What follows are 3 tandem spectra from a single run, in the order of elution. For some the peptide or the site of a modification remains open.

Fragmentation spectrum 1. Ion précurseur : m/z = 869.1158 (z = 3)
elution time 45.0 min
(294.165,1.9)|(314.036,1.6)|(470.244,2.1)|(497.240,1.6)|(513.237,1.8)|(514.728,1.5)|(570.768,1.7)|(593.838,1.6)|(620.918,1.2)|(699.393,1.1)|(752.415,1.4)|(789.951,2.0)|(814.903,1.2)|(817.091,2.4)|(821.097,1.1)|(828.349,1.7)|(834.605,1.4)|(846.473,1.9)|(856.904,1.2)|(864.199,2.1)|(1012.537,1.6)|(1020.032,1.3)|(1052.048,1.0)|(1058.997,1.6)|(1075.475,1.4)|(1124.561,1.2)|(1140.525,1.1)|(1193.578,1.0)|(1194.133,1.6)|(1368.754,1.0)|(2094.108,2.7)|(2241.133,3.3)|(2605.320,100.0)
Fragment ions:
prec: 2605.32
y23: 2241.13
y22: 2094.11
y16^2: 789.95
b9: 828.35
b12^2: 570.77
y11: 1012.54
b12: 1140.53
y14: 1368.75
Interpretation: GVHAM(ox)GGMAAQIPIKDDPAANAAALAK (prob. 0.65) / GVHAMGGM(ox)AAQIPIKDDPAANAAALAK (prob. 0.25)
The fragments leave the site open.
Measured neutral mass: 2604.326 Da

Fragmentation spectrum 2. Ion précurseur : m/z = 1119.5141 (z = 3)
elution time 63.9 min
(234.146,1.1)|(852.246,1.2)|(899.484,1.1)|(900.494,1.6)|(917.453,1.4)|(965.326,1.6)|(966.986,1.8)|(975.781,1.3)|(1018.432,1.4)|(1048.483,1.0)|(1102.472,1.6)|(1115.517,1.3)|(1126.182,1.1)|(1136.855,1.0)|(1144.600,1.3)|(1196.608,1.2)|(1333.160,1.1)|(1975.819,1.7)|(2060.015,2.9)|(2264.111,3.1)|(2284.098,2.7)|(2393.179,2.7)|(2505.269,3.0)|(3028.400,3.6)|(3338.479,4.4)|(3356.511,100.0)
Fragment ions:
prec: 3356.51
y23: 2264.11
y25: 2505.27
y21: 2060.02
b8: 965.33
y24^2: 1196.61
b7: 852.25
y26^2: 1333.16
y2: 234.15
Interpretation: EAESC(cam)DC(cam)LQGFQVC(cam)HSLGGGTGSGMGTLLISK (prob. 0.60)
Measured neutral mass: 3355.520 Da

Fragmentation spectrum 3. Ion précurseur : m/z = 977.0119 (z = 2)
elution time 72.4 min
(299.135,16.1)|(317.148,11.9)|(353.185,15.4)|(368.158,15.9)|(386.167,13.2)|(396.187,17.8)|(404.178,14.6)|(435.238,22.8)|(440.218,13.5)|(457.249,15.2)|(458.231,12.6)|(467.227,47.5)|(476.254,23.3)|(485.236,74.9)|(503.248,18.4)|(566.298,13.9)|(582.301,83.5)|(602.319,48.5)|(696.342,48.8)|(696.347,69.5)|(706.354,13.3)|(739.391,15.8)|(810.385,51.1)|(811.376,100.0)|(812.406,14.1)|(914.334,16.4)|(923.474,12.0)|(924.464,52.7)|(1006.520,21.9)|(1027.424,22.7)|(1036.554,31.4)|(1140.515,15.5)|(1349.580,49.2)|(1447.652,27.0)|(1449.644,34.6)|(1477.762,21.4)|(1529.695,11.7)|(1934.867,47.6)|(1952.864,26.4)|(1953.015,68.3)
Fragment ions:
prec: 1953.02
b4: 476.25
y10: 1006.52
y14: 1477.76
y14^2: 739.39
b4-H2O: 458.23
Interpretation: FLSQPFQVAEVFTGTPGK (prob. 0.60)
Measured neutral mass: 1952.009 Da

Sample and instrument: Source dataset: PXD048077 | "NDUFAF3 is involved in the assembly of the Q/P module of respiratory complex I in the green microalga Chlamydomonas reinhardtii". The sample analysed here came from Chlamydomonas reinhardtii. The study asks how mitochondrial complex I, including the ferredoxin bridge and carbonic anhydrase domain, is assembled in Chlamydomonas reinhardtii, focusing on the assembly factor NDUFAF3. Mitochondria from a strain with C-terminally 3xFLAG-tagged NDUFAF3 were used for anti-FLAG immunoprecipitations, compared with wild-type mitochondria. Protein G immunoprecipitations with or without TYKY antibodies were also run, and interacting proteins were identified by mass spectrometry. Experimental condition: material: purified mitochondria; extract: immunoprecipitation eluate. Digest: trypsin. Acquisition instrument: Q Exactive.